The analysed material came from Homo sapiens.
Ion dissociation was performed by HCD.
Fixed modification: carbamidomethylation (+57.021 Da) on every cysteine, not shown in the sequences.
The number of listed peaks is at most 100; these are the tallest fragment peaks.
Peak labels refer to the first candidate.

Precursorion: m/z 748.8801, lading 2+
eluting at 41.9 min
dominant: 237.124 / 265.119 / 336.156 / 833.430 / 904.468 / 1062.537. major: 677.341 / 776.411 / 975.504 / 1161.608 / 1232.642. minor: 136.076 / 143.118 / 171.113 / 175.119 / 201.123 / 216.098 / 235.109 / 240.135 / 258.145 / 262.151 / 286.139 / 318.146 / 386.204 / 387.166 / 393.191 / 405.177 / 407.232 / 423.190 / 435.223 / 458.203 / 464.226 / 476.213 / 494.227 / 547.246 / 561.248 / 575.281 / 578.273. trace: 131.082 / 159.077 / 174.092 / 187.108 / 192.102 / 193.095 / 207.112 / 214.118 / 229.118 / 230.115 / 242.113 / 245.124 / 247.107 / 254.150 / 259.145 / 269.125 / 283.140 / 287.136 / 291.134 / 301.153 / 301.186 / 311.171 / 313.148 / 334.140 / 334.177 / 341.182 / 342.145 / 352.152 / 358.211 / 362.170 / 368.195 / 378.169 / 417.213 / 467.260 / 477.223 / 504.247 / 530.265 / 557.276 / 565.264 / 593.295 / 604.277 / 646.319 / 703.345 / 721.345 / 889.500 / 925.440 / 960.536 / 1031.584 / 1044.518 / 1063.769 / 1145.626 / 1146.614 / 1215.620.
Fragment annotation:
131.082  internal-SA-CO
136.076  imm(Y)
143.118  internal-AV-CO
159.077  internal-SA
171.113  internal-AV
175.119  y1+
187.108  internal-VS
207.112  internal-YA-CO
214.118  internal-VN
230.115  internal-SAA
235.109  internal-YA
237.124  a2+
240.135  internal-AVS-H2O
245.124  y2-NH3+
247.107  b2-H2O+
258.145  internal-AVS
262.151  y2+
265.119  b2+
287.136  internal-SAAG
318.146  b3-H2O+
334.177  internal-YAV
336.156  b3+
393.191  y3+
407.232  a4+
435.223  b4+
464.226  y4+
504.247  b5-H2O+
561.248  y5-NH3+
575.281  b6-H2O+
578.273  y5+
593.295  b6+
646.319  b7-H2O+
677.341  y6+
703.345  b8-H2O+
721.345  b8+
776.411  y7+
833.430  y8+
904.468  y9+
975.504  y10+
1044.518  y11-H2O+
1062.537  y11+
1161.608  y12+
1215.620  y13-NH3+
1232.642  y13+
Match: TYAVSAAGVVNAMSR (near certain)
PTMs: none; Calculated mass: 1495.7453 Da; Mass error: +0.2 ppm; Explained intensity: 86%; Bond coverage: 13 of 14; Species: Homo sapiens; Precursor neutral mass: 1495.746 Da